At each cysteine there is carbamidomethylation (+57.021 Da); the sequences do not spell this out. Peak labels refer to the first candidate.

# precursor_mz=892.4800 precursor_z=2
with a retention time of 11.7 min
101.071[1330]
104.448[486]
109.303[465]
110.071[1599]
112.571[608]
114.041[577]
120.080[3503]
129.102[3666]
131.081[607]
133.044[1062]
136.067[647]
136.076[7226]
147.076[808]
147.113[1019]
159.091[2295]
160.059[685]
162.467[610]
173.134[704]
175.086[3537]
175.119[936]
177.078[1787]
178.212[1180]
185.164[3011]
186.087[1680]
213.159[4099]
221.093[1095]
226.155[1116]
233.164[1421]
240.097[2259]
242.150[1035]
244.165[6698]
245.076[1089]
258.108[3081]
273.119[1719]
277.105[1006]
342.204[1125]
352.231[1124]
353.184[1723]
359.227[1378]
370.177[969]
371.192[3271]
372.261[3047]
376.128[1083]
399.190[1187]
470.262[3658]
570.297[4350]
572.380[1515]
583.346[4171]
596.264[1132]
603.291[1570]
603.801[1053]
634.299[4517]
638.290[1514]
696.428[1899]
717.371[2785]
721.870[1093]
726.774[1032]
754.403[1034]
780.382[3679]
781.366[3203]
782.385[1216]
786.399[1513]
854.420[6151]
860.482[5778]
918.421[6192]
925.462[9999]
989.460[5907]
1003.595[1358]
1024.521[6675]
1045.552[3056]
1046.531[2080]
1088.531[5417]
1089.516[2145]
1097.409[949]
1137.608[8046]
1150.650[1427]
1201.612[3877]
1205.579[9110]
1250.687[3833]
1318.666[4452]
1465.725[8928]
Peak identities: 175.119 [y1 +R], 634.299 [y5], 781.366 [y6 +F], 918.421 [y7 +H], 989.460 [y8 +A], 1088.531 [y9 +V], 1201.612 [y10 +I], 721.870 [y12^2 +QL], 786.399 [y13^2 +E], 213.159 [b2 +VL], 342.204 [b3 +E], 470.262 [b4 +Q], 583.346 [b5 +L], 696.428 [b6 +I], 1003.595 [b9 +VAH], 1150.650 [b10 +F], 570.297 [y5-CH4SO], 717.371 [y6-CH4SO], 854.420 [y7-CH4SO], 925.462 [y8-CH4SO], 1137.608 [y10-CH4SO], 754.403 [y13-CH4SO^2], 185.164 [a2], 860.482 [prec-CH4SO^2], 353.184 [internal LEQ-H2O], 371.192 [internal LEQ], 101.071 [immonium Q], 110.071 [immonium H], 120.080 [immonium F]
Peptide call: VLEQLIVAHFPM(+15.99)QSR
Reliability: 0.99
Mods: oxidation on M12; Chemical formula: C80H130N22O22S; Intensity explained: 48%; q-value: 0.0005; Precursor neutral mass: 1782.945 Da

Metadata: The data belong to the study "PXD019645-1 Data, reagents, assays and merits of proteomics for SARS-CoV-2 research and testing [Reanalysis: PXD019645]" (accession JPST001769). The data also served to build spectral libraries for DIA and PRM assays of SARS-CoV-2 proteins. The peptides result from digestion with trypsin. The experiment used Orbitrap Fusion Lumos as its mass spectrometer.